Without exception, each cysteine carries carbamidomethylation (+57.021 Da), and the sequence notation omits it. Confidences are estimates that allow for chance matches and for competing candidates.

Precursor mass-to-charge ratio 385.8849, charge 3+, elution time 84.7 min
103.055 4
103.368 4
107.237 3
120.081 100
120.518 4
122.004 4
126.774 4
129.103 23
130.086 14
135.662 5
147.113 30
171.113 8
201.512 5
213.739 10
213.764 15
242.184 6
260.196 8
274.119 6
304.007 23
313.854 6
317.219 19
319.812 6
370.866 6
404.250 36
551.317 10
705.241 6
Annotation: [(147.11, "y1"), (260.20, "y2"), (317.22, "y3"), (404.25, "y4"), (551.32, "y5"), (242.18, "b2"), (129.10, "y1-H2O"), (130.09, "y1-NH3"), (171.11, "internal GL"), (120.08, "imm(F)")]
Plausible peptides:
* KLEFSFSGLK, probability 0.99
Elemental formula: C55H86N12O15
Monoisotopic mass: 1154.6336 Da
Cleavages seen: 6 of 9
Protein: tRNA N6-adenosine threonylcarbamoyltransferase (gcp, A0AAI8MNQ5)
Measured neutral mass: 1154.633 Da

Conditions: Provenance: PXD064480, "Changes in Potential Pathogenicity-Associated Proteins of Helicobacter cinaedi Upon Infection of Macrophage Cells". The material is from Helicobacter cinaedi CCUG 18818 = ATCC BAA-847. Protease: trypsin. MS instrument: Q Exactive HF.